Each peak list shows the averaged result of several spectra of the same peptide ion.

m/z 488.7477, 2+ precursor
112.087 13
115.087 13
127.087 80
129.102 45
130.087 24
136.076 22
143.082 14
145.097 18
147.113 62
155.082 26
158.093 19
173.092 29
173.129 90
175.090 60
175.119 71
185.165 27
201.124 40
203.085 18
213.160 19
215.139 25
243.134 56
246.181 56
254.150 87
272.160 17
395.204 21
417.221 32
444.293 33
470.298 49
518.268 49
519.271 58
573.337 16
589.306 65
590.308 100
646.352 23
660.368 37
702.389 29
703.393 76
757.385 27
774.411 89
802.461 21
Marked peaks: [(175.119, "y1+ +R"), (444.293, "y4+ +AVV"), (573.337, "y5+ +E"), (660.368, "y6+ +S"), (774.411, "y7+ +N"), (203.085, "b2+ +AM"), (158.093, "y1-NH3+"), (757.385, "y7-NH3+"), (175.090, "a2+"), (112.087, "imm R-NH3")]
Shortlist:
- AMNSEAVVR 0.99
Modifications: none; Elemental formula: C39H69N13O14S; Share of listed intensity explained: 23%; Backbone bonds with an ion: 5 of 8; Source protein: Glucarate dehydratase-related protein (gudX, Q46915); Residues: 181-189; Stretches of unproven order: A1-M2, A6-V8

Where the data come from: The sample under study is from Escherichia coli. Fragmented using HCD.